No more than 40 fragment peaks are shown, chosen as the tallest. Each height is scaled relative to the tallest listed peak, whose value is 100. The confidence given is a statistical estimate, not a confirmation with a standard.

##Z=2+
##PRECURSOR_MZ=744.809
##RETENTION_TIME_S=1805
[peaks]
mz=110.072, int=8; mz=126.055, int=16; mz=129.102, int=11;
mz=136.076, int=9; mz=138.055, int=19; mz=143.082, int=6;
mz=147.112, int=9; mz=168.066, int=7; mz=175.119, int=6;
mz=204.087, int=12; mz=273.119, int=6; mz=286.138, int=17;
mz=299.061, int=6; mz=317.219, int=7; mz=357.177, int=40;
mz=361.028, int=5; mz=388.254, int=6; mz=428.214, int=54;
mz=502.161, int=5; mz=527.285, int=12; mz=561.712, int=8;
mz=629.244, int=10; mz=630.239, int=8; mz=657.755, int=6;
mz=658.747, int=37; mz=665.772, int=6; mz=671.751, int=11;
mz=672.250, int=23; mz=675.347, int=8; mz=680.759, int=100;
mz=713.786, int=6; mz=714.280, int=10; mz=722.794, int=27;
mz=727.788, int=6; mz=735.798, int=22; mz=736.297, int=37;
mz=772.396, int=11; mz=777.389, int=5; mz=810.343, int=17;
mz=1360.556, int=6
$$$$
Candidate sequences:
1) TGNYNEPPPNYGK and a calcium ion in place of two protons (+37.947 Da), position not fixed by the fragments (0.40)
Precursor neutral mass: 1487.603 Da
Matched peaks: {"parent-NH3²⁺": 736.297, "parent-H2O²⁺": 735.798, "y7": 772.396, "y1-H2O": 129.102, "y1": 147.112, "imm. Y": 136.076, "y6": 675.347, "b3": 273.119, "y11²⁺": 665.772}

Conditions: organism=Drosophila melanogaster. The digestion used trypsin. MS instrument: Q Exactive | fragmentation: HCD.